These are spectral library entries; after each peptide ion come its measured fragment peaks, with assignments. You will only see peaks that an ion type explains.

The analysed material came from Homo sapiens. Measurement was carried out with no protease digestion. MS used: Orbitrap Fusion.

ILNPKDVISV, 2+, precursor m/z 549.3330
84.081	10 immonium K-17
86.097	100 immonium L/I
87.056	4 immonium N
118.087	17 y_1
173.129	5 internal-IS-28
199.182	19 a_2
201.125	5 internal-IS
205.120	49 y_2
226.157	5 internal-PK
227.177	18 b_2
228.136	4 internal-LN
341.185	6 internal-PKD
341.221	13 b_3
440.252	4 internal-PKDV
455.226	4 internal-NPKD
553.341	12 internal-PKDVI
640.371	5 internal-PKDVIS
681.400	7 b_6
757.453	27 y_7
780.469	27 b_7
871.496	39 y_8
893.554	62 b_8
967.561	17 y_9-17
980.587	21 b_9
Est. probability: 99%

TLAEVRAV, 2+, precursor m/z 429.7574
84.044	2 immonium E-18
86.096	36 immonium L/I
112.087	1 immonium R-17
118.086	2 y_1
157.133	2 internal-LA-28
171.113	9 y_2-18
173.092	2 internal-AE-28
185.128	1 internal-LA
187.144	52 a_2
197.129	2 b_2-18
201.087	5 internal-AE
215.139	19 b_2
286.177	3 b_3
328.198	2 y_3-17
345.224	3 y_3
379.233	1 y_7^2
444.293	17 y_4
456.257	2 internal-AEVR
573.335	15 y_5
644.373	100 y_6
757.454	3 y_7
858.507	41 p
Est. probability: 99%

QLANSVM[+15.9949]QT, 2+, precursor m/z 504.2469
84.044	23 immonium Q-17
86.096	20 immonium L/I
101.071	29 a_1
120.065	22 y_1
214.155	21 a_2
225.123	8 b_2-17
230.114	43 y_2-18
231.098	24 y_2-17
242.150	15 b_2
248.124	32 y_2
313.187	13 b_3
377.148	13 y_3-18
378.133	13 y_3-17
395.160	34 y_3
409.220	10 b_4-18
427.231	10 b_4
514.263	10 b_5
563.249	8 y_5-18
595.321	25 b_6-18
596.308	9 b_6-17
613.331	41 b_6
677.287	7 y_6-18
742.357	19 b_7-18
743.341	18 b_7-17
760.366	59 b_7
871.404	8 b_8-17
888.426	36 b_8
1007.487	100 p
Est. probability: 99%

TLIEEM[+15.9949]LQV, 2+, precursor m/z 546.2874
84.044	16 immonium E-18
86.097	100 immonium L/I
101.071	17 immonium Q
118.087	17 y_1
187.146	50 a_2
215.141	37 b_2
228.136	9 y_2-18
229.120	15 y_2-17
246.146	12 y_2
328.225	6 b_3
388.121	8 internal-EEM[+15.9949]-18
406.130	7 internal-EEM[+15.9949]
457.268	8 b_4
519.216	10 internal-IEEM[+15.9949]
715.337	14 b_6-18
733.352	39 b_6
846.430	23 b_7
956.490	10 b_8-18
974.494	24 b_8
Est. probability: 99%

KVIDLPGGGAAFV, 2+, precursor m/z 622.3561
86.095	8 immonium L/I
118.086	2 y_1
120.080	29 immonium F
265.155	10 y_2
269.124	2 internal-PGGG
325.187	3 internal-LPGG
340.161	3 internal-PGGGA
341.255	2 b_3
411.199	3 internal-PGGGAA
438.271	1 b_4-18
454.762	2 b_10^2
456.281	1 b_4
490.281	3 b_11^2
569.366	12 b_5
675.346	10 y_8
837.483	7 b_9
908.519	10 b_10
961.537	1 b_11-18
979.557	32 b_11
1126.623	29 b_12
1243.701	100 p
Est. probability: 99%